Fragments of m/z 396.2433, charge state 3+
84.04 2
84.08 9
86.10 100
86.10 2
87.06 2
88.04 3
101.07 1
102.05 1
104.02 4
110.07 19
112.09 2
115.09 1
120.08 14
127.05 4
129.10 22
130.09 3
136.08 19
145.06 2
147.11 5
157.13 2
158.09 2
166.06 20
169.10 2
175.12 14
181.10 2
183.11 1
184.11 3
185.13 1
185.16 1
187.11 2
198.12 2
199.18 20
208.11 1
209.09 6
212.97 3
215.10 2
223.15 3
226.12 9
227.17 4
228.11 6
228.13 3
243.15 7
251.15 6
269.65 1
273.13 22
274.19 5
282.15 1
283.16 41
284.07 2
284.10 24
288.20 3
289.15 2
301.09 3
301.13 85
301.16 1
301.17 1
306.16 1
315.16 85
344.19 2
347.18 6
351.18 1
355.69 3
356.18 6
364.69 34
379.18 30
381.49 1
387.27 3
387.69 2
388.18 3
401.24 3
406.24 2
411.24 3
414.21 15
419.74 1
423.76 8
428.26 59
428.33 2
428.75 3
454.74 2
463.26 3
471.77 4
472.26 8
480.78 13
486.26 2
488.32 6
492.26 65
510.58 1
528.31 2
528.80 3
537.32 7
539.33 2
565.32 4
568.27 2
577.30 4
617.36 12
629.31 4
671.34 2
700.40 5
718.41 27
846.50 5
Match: IINKTETLVR (almost certain)
Modifications: none | Error: -0.0 ppm | Explained intensity: 27% | Cleavages seen: 9 of 9 | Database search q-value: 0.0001 | Taxon: Bos taurus | Measured neutral mass: 1185.708 Da | Order not fixed by the main ion series: none
Fragment assignments:
86.10	immonium L/I
718.41	y6
199.18	a2
175.12	y1
480.78	y8^2
617.36	y5
84.08	immonium K-NH3
472.26	y8-NH3^2
423.76	y7^2
537.32	y9^2
488.32	y4
846.50	y7
700.40	y6-H2O
274.19	y2
227.17	b2
471.77	y8-H2O^2
387.27	y3
528.80	y9-NH3^2
84.04	immonium E-H2O
528.31	y9-H2O^2
158.09	y1-NH3
112.09	immonium R-NH3
344.19	int. NKT
87.06	immonium N
102.05	immonium E

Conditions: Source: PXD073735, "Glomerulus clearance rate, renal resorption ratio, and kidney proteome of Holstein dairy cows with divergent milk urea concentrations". Source organism: Bos taurus. Experimental condition: strain: German Holstein; material: kidney cortex and medulla; medium: total mixed ration, 15% crude protein. Digestion enzyme: trypsin. Data acquired on Q Exactive HF.